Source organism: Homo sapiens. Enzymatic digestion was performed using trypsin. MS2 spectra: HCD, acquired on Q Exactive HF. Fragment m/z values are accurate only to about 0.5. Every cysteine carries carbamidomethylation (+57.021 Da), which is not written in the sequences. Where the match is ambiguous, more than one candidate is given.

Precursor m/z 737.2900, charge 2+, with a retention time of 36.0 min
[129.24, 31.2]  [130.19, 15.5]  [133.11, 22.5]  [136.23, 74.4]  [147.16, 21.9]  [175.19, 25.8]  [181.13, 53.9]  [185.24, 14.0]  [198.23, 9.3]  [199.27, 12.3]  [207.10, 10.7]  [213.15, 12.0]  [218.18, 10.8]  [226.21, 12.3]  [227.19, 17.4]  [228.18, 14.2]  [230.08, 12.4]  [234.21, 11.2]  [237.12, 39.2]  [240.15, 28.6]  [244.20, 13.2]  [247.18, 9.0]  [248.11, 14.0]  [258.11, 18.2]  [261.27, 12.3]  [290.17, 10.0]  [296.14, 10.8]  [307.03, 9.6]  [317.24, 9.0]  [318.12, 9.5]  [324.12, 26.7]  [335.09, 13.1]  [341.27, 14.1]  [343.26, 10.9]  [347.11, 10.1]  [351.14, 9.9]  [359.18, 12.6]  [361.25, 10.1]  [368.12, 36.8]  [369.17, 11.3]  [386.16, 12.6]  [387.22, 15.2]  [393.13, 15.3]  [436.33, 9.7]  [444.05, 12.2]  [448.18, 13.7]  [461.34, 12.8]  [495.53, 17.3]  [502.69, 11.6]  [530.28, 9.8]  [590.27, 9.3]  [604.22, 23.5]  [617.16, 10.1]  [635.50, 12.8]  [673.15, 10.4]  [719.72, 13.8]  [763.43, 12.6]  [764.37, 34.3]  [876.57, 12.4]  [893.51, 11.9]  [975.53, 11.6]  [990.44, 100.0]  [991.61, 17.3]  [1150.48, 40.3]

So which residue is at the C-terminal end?
R = arginine.

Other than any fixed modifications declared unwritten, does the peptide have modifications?
No modification to report.

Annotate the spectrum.
175.19	y1
296.14	a2
317.24	y2-H2O
318.12	y2-NH3
324.12	b2
335.09	y2
448.18	y3
530.28	y4-NH3
604.22	y5
764.37	y6
893.51	y7
990.44	y8
991.61	y8 M+1
1150.48	y9

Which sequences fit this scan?
- YCCPECGVLCR (prob. 99%)

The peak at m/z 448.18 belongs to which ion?
You are looking at y3 at m/z 448.18, which corresponds to the last 3 residues (LCR), charge 1+.